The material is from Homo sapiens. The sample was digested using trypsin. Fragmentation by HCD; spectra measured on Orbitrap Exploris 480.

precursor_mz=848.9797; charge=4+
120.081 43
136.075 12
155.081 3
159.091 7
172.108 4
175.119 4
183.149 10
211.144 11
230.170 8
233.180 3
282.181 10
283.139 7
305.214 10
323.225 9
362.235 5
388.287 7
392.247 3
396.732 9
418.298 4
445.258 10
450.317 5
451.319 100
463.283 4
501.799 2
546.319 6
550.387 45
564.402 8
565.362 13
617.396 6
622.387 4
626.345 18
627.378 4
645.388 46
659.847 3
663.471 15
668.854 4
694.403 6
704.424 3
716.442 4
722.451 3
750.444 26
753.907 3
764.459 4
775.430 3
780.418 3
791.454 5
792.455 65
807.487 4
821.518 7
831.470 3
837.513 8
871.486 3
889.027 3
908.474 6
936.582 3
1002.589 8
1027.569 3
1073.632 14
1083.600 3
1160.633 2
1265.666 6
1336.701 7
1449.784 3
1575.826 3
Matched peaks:
451.319 → y1 +K(tmtpro)
550.387 → y2 +V
663.471 → y3 +L
871.486 → y5 +GC(triox)
1160.633 → y18++
362.235 → b1 +(tmtpro)-G
546.319 → b3 +PS
645.388 → b4 +V
792.455 → b5 +F
1002.589 → b7 +PL
1073.632 → b8 +A
889.027 → b12++
1083.600 → b17++
627.378 → b4-H2O
617.396 → a4
764.459 → a5
183.149 → PL-CO internal
211.144 → PL internal
282.181 → PLA internal
694.403 → SSK(tmtpro)S internal
704.424 → PSSK(tmtpro) internal
791.454 → PSSK(tmtpro)S internal
120.081 → imm F
305.214 → cleaved tag
Sequence: (tmtpro)-GPSVFPLAPSSK(tmtpro)STSGGTAALGC(triox)LVK(tmtpro) (confidence 35%); or another sequence or form (confidence 65%)